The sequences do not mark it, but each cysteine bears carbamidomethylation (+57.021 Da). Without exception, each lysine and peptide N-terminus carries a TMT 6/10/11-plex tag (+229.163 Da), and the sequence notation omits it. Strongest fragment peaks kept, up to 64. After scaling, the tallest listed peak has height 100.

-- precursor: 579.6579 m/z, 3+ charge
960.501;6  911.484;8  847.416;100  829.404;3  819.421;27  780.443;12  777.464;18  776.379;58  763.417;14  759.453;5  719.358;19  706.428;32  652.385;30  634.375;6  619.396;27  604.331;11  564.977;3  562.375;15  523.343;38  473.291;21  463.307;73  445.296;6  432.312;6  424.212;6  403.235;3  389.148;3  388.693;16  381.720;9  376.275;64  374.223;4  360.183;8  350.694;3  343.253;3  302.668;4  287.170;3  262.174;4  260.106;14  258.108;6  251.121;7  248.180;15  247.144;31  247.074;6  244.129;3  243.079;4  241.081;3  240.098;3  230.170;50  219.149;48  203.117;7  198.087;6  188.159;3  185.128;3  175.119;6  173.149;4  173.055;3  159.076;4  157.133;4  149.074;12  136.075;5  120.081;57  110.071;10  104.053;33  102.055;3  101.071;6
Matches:
1. GSVMDGAIASGVSK (confident, 99%)
Formula: C68[13C]8H131N17[15N]2O24S | Calculated monoisotopic mass: 1735.9544 Da | Precursor mass error: -1.5 ppm | Matched intensity: 58% | Protein match: WD repeat-containing protein 20 (Wdr20, Q3UWE6) | Protein's organism: Mus musculus | Measured neutral mass: 1735.952 Da
Peak labels: 104.053 is imm M, 157.133 is internal AI-CO, 159.076 is internal AS, 173.055 is internal DG, 185.128 is internal AI, 230.170 is whole tag, 244.129 is internal SGV, 247.074 is internal MD, 374.223 is b2, 376.275 is y1, 445.296 is a3, 463.307 is y2, 473.291 is b3, 562.375 is y3, 604.331 is b4, 619.396 is y4, 706.428 is y5, 719.358 is b5, 759.453 is y6-H2O, 776.379 is b6, 777.464 is y6, 819.421 is a7, 829.404 is b7-H2O, 847.416 is b7, 960.501 is b8

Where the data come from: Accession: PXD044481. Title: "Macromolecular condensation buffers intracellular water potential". The material is from Mus musculus. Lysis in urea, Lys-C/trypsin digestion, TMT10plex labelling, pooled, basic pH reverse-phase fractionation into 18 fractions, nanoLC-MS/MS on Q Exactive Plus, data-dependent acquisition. Recorded for this sample: material: primary lung fibroblasts; tmt channels: control, hypoosmotic, hyperosmotic, low temperature, high temperature (duplicates) mixed in one run. For digestion, trypsin was used. How were the ions fragmented? By HCD.